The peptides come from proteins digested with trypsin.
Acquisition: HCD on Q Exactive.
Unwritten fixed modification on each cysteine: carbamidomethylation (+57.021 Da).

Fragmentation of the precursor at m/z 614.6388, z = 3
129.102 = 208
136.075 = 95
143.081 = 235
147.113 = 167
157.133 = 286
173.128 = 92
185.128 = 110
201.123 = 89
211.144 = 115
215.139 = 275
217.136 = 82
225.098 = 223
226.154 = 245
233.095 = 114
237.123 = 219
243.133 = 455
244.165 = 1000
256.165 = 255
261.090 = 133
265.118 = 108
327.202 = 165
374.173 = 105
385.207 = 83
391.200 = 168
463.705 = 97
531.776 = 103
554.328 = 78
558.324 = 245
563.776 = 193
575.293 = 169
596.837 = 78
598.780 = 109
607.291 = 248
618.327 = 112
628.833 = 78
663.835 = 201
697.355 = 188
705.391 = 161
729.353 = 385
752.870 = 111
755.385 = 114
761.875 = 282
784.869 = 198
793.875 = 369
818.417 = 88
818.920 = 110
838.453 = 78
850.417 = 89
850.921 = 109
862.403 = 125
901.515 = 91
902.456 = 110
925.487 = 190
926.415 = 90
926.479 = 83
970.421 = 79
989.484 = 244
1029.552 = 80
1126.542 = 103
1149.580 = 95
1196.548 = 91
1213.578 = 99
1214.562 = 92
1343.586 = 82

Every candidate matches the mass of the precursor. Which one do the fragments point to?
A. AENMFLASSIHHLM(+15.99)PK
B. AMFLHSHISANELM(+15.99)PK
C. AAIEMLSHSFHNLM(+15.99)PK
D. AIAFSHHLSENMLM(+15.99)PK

C
Compare the matched b and y ions: 3 for A, 4 for B, 18 for C and 6 for D.

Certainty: 99%
Interpreted peaks: 147.113 = y1; 244.165 = y2; 391.200 = y3; 618.327 = y5; 755.385 = y6; 902.456 = y7; 989.484 = y8; 1126.542 = y9; 563.776 = y9 2+; 1213.578 = y10; 607.291 = y10 2+; 663.835 = y11 2+; 729.353 = y12 2+; 793.875 = y13 2+; 850.417 = y14 2+; 143.081 = b2; 256.165 = b3; 385.207 = b4; 129.102 = y1-H2O; 226.154 = y2-H2O; 327.202 = y3-CH4SO; 374.173 = y3-NH3; 554.328 = y5-CH4SO; 838.453 = y7-CH4SO; 925.487 = y8-CH4SO; 531.776 = y9-CH4SO 2+; 1149.580 = y10-CH4SO; 1196.548 = y10-NH3; 575.293 = y10-CH4SO 2+; 598.780 = y10-NH3 2+; 697.355 = y12-CH4SO 2+; 761.875 = y13-CH4SO 2+; 784.869 = y13-H2O 2+; 818.417 = y14-CH4SO 2+; 157.133 = int(AI-CO); 173.128 = int(LS-CO); 185.128 = int(AI); 201.123 = int(LS); 215.139 = int(IE-CO); 225.098 = int(SH); 233.095 = int(EM-CO); 243.133 = int(IE); 261.090 = int(EM); 818.920 = y14-CH4SO 2+ iso1; 850.921 = y14 2+ iso1